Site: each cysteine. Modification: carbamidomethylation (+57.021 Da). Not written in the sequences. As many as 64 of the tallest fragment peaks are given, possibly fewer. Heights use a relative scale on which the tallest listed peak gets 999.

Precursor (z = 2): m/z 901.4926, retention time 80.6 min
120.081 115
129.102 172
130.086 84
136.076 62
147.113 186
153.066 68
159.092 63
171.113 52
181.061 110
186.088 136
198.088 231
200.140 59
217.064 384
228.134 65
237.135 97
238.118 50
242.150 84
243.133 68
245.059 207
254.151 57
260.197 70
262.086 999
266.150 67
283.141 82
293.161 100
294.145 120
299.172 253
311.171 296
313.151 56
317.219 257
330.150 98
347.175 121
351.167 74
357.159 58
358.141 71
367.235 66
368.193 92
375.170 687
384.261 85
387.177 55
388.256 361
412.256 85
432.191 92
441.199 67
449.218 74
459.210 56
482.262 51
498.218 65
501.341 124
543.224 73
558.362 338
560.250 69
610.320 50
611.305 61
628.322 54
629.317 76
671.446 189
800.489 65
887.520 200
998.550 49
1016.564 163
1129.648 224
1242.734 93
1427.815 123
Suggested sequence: M(ox)NIGQILESELGLAGLK
Assignment confidence: 0.99
PTMs: oxidation on M1 | Molecular formula: C78H136N20O26S | Calculated mass: 1800.9655 Da | Error: +2.8 ppm | Cleavages seen: 15 of 16 | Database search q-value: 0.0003
Marked peaks:
129.102  y1-H2O
130.086  y1-NH3
147.113  y1
171.113  IG internal
186.088  GQ internal
198.088  b2-CH4SO
200.140  NI-CO internal
228.134  NI internal
242.150  QI internal
243.133  LE internal
245.059  b2-NH3
260.197  y2
262.086  b2
299.172  IGQ internal
311.171  b3-CH4SO
317.219  y3
347.175  a3
357.159  b3-H2O
358.141  b3-NH3
368.193  b4-CH4SO
375.170  b3
388.256  y4
412.256  IGQI internal
432.191  b4
459.210  LESE internal
501.341  y5
543.224  b5-NH3
558.362  y6
560.250  b5
671.446  y7
800.489  y8
887.520  y9
998.550  y10-H2O
1016.564  y10
1129.648  y11
1242.734  y12
1427.815  y14

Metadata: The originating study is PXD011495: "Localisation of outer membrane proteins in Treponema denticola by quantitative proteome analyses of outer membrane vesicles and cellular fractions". This sample is of Treponema denticola ATCC 35405 origin. Sample conditions: strain: ATCC 35405. Proteolytic enzyme: trypsin. Fragment spectra were generated by HCD and measured on Q Exactive.